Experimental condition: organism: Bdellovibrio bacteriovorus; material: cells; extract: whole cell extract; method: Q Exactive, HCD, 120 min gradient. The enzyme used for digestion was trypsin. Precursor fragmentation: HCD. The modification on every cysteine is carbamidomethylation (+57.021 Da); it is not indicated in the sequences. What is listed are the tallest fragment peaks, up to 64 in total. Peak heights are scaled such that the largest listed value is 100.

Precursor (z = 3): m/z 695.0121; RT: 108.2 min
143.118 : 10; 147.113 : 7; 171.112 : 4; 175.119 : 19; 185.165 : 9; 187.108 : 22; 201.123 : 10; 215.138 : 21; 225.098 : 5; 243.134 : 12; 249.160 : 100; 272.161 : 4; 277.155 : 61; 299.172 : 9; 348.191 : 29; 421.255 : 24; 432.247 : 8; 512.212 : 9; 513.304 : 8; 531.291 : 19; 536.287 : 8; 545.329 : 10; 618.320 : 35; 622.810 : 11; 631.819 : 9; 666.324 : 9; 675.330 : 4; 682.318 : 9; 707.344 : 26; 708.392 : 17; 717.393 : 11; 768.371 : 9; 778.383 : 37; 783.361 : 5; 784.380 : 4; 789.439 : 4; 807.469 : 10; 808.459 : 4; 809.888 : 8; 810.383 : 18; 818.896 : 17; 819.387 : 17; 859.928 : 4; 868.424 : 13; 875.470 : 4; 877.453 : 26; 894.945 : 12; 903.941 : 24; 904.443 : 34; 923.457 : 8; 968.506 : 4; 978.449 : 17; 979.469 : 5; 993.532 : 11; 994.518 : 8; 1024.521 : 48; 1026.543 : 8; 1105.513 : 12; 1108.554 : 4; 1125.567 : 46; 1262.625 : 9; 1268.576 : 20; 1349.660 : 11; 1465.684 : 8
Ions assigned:
- int AV-CO, 143.118
- int AV, 171.112
- y1, 175.119
- int VT, 201.123
- int SH, 225.098
- a2, 249.160
- int AVT, 272.161
- b2, 277.155
- b3, 348.191
- y3, 421.255
- y4, 536.287
- y11-H2O++, 622.810
- y11++, 631.819
- y12-H2O++, 666.324
- y12++, 675.330
- y6, 707.344
- y14++, 768.371
- y7, 778.383
- y15-H2O++, 809.888
- y15-NH3++, 810.383
- y15++, 818.896
- y16++, 868.424
- y8, 877.453
- y17-H2O++, 894.945
- y17++, 903.941
- y17++ isotope, 904.443
- y9, 1024.521
- y10, 1125.567
- y11, 1262.625
- y12, 1349.660
Candidate: YLAVTADSHTFVAGNDVFR
ID confidence: 0.99
Not ruled out: n/a
Modified residues: none
Theoretical neutral mass: 2082.0171 Da
Mass error: -1.2 ppm
Backbone bonds with an ion: 14 of 18
Source protein: Uncharacterized protein (B9G79_07260, A0A1Z3N7F4)
Observed mass: 2082.014 Da
Likely co-fragmented peptide: KGDVITLDGSTGEVYLGEVK, charge 3, m/z 694.03; its peaks: y1 147.113, y4 432.247, b5 513.304, y5 545.329, y6 708.392, y9 993.532